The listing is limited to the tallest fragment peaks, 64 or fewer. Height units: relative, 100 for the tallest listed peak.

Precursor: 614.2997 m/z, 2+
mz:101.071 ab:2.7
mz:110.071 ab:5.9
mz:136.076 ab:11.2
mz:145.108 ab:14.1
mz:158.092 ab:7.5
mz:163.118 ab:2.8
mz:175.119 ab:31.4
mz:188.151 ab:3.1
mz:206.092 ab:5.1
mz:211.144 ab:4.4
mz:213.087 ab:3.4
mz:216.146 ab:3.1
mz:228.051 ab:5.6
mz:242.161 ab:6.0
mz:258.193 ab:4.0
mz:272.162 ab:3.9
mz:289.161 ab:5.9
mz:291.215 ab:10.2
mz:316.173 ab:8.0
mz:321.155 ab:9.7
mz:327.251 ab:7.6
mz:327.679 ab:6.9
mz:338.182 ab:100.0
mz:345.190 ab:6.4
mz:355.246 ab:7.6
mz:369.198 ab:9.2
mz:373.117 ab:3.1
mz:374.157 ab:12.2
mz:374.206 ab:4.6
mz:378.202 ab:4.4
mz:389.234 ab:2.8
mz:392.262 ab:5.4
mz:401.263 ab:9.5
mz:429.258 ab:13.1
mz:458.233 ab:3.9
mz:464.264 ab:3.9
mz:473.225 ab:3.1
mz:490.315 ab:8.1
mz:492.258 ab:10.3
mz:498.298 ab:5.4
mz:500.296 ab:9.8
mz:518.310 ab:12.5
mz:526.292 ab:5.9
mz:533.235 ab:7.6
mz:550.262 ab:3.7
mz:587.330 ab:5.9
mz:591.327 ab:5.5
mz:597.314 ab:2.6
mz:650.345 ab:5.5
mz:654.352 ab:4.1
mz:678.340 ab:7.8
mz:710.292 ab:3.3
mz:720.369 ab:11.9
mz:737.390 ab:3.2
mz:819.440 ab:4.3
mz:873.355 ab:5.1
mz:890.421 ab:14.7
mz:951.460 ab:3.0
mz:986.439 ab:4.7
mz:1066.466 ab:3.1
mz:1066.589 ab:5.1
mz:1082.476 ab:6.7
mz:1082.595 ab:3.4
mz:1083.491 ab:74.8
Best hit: [iTRAQ4plex]-PLYC[Carbamidomethyl]PDYR
Confidence in the match: 0.99
Modified residues: an iTRAQ 4-plex tag on the N-terminus and carbamidomethylation on C4; Molecular formula: C53[13C]3H82N13[15N]O15S; Calculated monoisotopic mass: 1226.5876 Da; Error: -2.2 ppm; Explained intensity: 48%; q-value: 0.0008; Source protein: Cytochrome b-c1 complex subunit 2, mitochondrial (Uqcrc2, Q9DB77); Organism: Mus musculus; Specificity: one end was not made by the enzyme
Ions assigned: immonium Y at 136.076, cleaved tag at 145.108, y1-NH3 at 158.092, y1 at 175.119, int PD at 213.087, b1 at 242.161, y2-NH3 at 321.155, a2 at 327.251, y2 at 338.182, b2 at 355.246, int C[Carbamidomethyl]PD at 373.117, a3 at 490.315, b3-H2O at 500.296, b3 at 518.310, y4-NH3 at 533.235, y4 at 550.262, a4 at 650.345, b4 at 678.340, y5 at 710.292, y6 at 873.355, b6 at 890.421, y7 at 986.439

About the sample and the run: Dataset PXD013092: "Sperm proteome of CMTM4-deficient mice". Species of origin: Mus musculus. Conditions of this sample: material: sperm; itraq mix: Cmtm4 knockout and wild type. Protein cleavage by trypsin. Data were collected on Q Exactive.